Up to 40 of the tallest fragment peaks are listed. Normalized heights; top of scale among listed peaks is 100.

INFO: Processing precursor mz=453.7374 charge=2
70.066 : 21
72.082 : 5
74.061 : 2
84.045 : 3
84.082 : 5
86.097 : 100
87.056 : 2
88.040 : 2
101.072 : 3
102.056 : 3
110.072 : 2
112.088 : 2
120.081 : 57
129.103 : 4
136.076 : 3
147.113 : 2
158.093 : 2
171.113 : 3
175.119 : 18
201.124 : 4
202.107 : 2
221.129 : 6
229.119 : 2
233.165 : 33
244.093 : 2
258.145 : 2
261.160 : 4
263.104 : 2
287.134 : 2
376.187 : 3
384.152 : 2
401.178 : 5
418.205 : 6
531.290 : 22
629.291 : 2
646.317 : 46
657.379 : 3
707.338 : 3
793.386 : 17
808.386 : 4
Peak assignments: 175.119 = y1 +R, 418.205 = y3 +NE, 531.290 = y4 +I, 646.317 = y5 +D, 793.386 = y6 +F, 261.160 = b2 +LF, 376.187 = b3 +D, 158.093 = y1-NH3, 287.134 = y2-NH3, 401.178 = y3-NH3, 629.291 = y5-NH3, 233.165 = a2, 201.124 = internal-DI-CO, 229.119 = internal-DI, 244.093 = internal-NE, 263.104 = internal-FD, 84.045 = E-H2O immonium, 86.097 = L/I immonium, 87.056 = N immonium, 88.040 = D immonium, 102.056 = E immonium, 112.088 = R-NH3 immonium, 120.081 = F immonium
First choice: LFDINER, confident
Calculated monoisotopic mass: 905.4607 Da | Error: -0.5 ppm | Intensity explained: 83% | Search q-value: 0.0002 | Neutral mass: 905.460 Da | Stretches of unproven order: N5-E6

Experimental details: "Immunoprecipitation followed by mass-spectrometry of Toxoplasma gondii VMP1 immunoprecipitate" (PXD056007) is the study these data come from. Organism: Toxoplasma gondii RH. The sample: strain: RH TIR1; material: tachyzoites grown in human foreskin fibroblasts; genotype: parental (RHTIR1); treatment: no auxin (IAA); time: 48 h post-infection; extract: anti-HA immunoprecipitate. The protein sample was treated with trypsin for digestion. The mass spectrometer used was Q Exactive HF, with HCD as the fragmentation method.